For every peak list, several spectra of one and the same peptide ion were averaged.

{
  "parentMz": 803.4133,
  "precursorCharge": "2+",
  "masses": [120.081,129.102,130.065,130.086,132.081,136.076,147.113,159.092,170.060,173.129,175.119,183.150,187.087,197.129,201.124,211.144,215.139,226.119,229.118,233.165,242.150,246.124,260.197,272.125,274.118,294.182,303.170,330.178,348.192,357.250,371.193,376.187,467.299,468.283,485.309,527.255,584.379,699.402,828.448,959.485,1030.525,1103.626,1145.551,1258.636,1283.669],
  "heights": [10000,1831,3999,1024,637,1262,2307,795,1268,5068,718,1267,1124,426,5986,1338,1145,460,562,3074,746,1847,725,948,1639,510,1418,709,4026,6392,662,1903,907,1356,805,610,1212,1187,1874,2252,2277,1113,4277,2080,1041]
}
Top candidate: SLFLDAMEDVQPLK
Posterior probability: 0.99
PTMs: none | Elemental formula: C72H116N16O23S | Theoretical neutral mass: 1604.8120 Da | Share of listed intensity explained: 71% | Order not fixed by the main ion series: S1-L2
Identified fragments:
120.081,imm F
129.102,y1-18
130.086,y1-17
147.113,y1
173.129,a2
183.150,int PL-28
201.124,b2
211.144,int PL
226.119,int QP
229.118,int LD
260.197,y2
330.178,b3-18
348.192,b3
357.250,y3
376.187,int FLD
467.299,y4-18
468.283,y4-17
485.309,y4
584.379,y5
699.402,y6
828.448,y7
959.485,y8
1030.525,y9
1145.551,y10
1258.636,y11

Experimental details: Sample species: Escherichia coli. Fragmentation = HCD.